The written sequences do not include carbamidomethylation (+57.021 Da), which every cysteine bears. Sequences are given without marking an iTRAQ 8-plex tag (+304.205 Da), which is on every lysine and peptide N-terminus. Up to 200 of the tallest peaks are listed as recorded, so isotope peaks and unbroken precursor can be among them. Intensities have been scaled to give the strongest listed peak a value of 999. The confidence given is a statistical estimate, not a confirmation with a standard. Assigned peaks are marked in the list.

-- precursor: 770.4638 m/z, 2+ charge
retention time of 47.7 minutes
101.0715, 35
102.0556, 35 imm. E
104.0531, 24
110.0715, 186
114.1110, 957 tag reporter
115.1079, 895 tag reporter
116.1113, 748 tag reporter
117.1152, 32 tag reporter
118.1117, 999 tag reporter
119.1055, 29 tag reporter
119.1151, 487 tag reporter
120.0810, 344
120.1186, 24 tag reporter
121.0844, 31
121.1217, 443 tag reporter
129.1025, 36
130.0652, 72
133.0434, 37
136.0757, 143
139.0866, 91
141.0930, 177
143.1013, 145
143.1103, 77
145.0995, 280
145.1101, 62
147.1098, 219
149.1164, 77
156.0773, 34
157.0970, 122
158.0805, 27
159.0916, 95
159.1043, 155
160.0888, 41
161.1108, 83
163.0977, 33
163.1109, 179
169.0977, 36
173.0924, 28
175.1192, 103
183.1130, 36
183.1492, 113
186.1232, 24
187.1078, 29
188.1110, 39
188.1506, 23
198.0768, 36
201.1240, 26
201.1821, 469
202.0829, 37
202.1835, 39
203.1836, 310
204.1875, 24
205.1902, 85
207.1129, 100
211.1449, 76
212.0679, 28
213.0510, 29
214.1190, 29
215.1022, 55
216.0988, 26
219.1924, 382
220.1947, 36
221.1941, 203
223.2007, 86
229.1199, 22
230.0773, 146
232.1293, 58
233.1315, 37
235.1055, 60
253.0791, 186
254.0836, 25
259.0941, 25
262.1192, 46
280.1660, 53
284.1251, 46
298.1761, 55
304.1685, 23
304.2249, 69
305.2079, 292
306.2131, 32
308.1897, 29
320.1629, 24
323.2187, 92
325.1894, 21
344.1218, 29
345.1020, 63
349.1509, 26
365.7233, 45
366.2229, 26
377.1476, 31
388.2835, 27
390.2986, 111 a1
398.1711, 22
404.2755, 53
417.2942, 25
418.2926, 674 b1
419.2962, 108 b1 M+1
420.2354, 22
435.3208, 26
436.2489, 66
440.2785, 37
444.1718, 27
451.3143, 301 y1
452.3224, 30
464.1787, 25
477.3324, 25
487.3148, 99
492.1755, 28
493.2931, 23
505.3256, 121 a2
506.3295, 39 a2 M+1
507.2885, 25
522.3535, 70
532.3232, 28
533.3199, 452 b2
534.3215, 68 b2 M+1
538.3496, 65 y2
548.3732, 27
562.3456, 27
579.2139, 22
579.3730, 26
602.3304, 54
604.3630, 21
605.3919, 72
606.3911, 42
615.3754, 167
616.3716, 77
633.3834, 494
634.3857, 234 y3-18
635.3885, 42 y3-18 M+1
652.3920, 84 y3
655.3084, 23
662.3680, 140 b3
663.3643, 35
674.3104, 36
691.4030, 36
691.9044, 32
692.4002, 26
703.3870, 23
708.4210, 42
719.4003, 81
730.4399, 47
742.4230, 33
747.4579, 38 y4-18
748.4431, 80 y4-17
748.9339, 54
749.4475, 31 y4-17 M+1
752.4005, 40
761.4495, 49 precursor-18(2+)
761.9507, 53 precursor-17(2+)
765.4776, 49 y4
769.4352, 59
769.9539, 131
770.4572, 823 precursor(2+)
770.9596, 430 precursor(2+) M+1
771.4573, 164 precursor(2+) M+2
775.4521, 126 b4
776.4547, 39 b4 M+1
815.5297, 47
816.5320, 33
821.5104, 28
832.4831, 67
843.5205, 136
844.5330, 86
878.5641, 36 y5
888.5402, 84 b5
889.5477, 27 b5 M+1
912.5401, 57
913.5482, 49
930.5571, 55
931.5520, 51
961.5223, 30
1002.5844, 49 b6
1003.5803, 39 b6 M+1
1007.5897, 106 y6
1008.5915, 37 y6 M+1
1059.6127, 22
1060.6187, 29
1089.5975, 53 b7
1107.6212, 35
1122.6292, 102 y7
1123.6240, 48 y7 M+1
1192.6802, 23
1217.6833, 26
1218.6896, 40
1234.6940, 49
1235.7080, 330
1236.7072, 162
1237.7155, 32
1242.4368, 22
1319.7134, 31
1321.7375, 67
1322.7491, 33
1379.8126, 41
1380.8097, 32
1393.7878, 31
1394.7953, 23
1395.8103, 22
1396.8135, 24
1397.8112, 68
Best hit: LDELINSK [0.99]
PTMs: only the fixed ones
Molecular formula: C54[13C]14H118N16[15N]2O21
Theoretical neutral mass: 1538.9129 Da
Intensity explained: 46%
Observed mass: 1538.913 Da
Peptide ends: one end was not made by the enzyme

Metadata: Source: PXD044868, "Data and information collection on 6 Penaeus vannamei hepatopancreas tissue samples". Sample: Penaeus vannamei. Recorded for this sample: material: hepatopancreas; treatment: white spot syndrome virus infection; time: 12 h post infection. Digestion enzyme: trypsin. The spectra were recorded on Q Exactive HF.